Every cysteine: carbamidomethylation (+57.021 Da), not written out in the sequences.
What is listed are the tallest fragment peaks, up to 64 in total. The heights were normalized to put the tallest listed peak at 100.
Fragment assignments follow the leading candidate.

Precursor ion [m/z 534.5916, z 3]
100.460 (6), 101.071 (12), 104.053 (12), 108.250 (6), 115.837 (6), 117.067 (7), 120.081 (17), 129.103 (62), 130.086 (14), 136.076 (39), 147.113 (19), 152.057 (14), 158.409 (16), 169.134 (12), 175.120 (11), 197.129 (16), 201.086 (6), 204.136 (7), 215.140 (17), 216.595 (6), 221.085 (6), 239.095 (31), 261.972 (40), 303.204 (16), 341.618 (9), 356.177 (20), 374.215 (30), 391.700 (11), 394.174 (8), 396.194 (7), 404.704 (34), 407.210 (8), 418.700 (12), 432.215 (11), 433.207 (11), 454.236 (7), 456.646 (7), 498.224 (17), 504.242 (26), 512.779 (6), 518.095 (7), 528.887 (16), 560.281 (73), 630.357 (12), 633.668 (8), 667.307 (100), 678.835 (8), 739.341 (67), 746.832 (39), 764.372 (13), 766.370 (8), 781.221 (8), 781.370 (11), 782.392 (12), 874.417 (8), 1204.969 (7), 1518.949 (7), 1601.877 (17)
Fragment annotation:
mz,ion
147.113,y1
204.136,y2
433.207,y4
504.242,y5
667.307,y6
766.370,y7
432.215,y8²⁺
739.341,b6
418.700,b7²⁺
129.103,y1-H2O
130.086,y1-NH3
764.372,y13-NH3²⁺
101.071,immonium Q
120.081,immonium F
136.076,immonium Y
Best hit: GDQKYFPVYANDGK 99%
Modified residues: none
Elemental formula: C73H104N18O23
Calculated mass: 1600.7522 Da
Error: +0.5 ppm
Intensity explained: 40%
Bond coverage: 7 of 13
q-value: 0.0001
Protein: Glycine--tRNA ligase beta subunit (glyS, P67031)
Position in protein: 283-296
Neutral mass: 1600.753 Da
Residues whose order the peaks leave open: G1-F6, N11-D12

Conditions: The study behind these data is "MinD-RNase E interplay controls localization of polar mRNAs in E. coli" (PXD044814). Organism(s): Escherichia coli. The sample: strain: chi1488 (minicell-producing); material: minicells (cell poles); extract: anti-GFP pull-down of MS2-GFP-bound RNA, on-bead tryptic digest. The protein sample was treated with trypsin for digestion. The peptides were measured on Q Exactive Plus. The peak lists were processed by MaxQuant, which moves fragments of known charge to their 1+ m/z.